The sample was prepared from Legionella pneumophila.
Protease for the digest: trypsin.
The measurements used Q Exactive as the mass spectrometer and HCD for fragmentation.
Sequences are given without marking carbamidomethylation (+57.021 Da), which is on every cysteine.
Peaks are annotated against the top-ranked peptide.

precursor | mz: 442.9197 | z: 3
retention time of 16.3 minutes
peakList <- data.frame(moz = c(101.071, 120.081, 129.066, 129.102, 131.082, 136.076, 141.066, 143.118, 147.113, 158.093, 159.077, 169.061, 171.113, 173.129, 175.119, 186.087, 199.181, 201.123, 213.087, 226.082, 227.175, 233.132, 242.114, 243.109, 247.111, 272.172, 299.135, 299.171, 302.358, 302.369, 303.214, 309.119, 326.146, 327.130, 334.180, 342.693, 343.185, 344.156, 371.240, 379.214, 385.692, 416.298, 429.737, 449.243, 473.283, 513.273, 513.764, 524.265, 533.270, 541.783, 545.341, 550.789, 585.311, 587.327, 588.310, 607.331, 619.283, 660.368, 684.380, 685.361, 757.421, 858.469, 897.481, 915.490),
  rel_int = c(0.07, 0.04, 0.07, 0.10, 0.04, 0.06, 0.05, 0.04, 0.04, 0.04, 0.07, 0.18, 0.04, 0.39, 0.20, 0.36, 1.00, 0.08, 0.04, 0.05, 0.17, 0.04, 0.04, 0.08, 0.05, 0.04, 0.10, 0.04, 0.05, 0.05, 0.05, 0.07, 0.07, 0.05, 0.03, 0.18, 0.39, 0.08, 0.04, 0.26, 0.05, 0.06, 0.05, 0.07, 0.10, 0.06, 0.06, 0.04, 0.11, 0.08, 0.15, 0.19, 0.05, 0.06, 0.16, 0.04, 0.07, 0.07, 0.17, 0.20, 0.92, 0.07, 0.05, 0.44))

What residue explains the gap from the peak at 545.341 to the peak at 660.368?
The step is 115.027; aspartate (D) has residue mass 115.027 and matches it.

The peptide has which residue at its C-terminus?
Arginine, i.e. R.

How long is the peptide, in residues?
12 residues in total.

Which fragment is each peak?
a2 = 199.18 | y6 = 757.42 | y8 = 915.49 | internal-GQ = 186.09 | y6²⁺ = 379.21 | y1 = 175.12 | y10²⁺ = 550.79 | b2 = 227.18 | y4 = 545.34 | internal-GQG = 243.11 | internal-GQGT = 344.16 | y10-H2O²⁺ = 541.78 | internal-GT = 159.08 | y8-H2O²⁺ = 449.24 | y7 = 858.47 | y5 = 660.37 | Imm-Q = 101.07 | y3 = 416.30 | y9-NH3²⁺ = 513.76 | y9-H2O²⁺ = 513.27 | y7²⁺ = 429.74 | internal-GT-H2O = 141.07 | y2 = 303.21 | y8-H2O = 897.48 | y1-NH3 = 158.09 | internal-PD = 213.09 | internal-IG = 171.11 | y11²⁺ = 607.33 | internal-IG-CO = 143.12 | internal-GT-CO = 131.08 | internal-IGQ = 299.17

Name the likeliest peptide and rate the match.
IIGQGTPDELKR [0.99]

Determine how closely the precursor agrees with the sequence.
m/z (calc) = 442.9174; error = +5.2 ppm.

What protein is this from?
ABC transporter ATP-binding protein (JBJ86_11145, A0AAN5T257), residues 220 to 231; the same sequence is also encoded elsewhere (other genes: 1).

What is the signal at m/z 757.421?
m/z: 757.421 | Ion: y6 | Description: the last 6 residues (PDELKR), charge 1+